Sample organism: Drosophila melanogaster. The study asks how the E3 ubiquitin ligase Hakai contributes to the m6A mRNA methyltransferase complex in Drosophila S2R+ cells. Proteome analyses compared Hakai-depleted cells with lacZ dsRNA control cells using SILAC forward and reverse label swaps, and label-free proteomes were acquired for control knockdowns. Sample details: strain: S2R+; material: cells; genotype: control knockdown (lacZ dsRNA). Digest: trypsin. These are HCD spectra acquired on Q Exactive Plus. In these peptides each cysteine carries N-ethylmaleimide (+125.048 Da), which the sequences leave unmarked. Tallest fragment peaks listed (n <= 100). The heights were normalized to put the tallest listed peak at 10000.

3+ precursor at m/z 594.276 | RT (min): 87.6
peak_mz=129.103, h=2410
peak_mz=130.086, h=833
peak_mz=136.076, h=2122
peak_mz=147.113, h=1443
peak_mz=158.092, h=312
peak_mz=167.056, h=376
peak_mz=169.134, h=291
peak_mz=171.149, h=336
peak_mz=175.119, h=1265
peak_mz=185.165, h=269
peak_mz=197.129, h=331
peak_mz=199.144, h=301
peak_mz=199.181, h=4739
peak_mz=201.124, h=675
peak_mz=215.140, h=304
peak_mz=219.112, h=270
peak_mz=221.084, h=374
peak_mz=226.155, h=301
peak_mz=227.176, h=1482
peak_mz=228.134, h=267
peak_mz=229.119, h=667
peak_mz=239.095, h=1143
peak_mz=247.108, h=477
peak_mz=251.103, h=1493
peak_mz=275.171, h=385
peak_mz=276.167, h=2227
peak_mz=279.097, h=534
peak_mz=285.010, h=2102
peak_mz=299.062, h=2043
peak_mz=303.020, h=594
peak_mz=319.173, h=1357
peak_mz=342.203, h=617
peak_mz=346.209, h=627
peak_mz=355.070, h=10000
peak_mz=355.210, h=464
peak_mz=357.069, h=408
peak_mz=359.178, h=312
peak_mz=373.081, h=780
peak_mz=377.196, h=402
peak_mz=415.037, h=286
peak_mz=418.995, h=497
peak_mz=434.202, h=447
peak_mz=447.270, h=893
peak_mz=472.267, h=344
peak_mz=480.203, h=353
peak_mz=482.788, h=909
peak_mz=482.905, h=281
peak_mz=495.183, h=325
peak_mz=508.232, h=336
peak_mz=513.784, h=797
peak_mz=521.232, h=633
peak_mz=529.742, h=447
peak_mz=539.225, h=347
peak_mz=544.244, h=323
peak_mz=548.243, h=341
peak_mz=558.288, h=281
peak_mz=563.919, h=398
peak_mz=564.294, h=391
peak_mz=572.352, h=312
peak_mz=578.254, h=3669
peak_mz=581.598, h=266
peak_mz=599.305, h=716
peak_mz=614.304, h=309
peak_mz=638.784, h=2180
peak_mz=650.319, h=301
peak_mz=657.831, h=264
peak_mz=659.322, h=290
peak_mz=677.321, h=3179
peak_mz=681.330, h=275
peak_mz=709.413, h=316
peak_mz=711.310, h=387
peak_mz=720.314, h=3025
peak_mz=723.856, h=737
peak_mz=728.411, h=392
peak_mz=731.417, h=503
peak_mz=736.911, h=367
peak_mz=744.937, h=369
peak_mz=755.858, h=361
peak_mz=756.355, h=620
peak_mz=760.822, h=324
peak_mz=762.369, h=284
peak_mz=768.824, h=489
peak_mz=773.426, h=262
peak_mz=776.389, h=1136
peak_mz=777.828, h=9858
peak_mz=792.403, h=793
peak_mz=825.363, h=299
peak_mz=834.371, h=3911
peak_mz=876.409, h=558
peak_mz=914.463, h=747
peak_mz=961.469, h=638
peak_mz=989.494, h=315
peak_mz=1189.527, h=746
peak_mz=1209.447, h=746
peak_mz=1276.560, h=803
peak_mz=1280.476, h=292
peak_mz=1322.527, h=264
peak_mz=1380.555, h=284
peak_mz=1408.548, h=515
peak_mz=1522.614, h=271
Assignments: {"129.103": "y1-H2O", "130.086": "y1-NH3", "136.076": "immonium Y", "147.113": "y1", "199.181": "a2", "227.176": "b2", "275.171": "y2", "342.203": "b3", "346.209": "y3", "638.784": "y10(2+)", "711.310": "y11-H2O(2+)", "720.314": "y11(2+)", "768.824": "y12-H2O(2+)", "777.828": "y12(2+)", "825.363": "y13-H2O(2+)", "834.371": "y13(2+)", "961.469": "y8", "1189.527": "y9", "1276.560": "y10"}
Candidates, best first:
1. ILDYSCSQERDAQK (99%)
Formula: C74H117N21O28S; Intensity explained: 38%; Backbone bonds with an ion: 9 of 13; Observed mass: 1779.806 Da; Order not shown by the fragments: S7-D11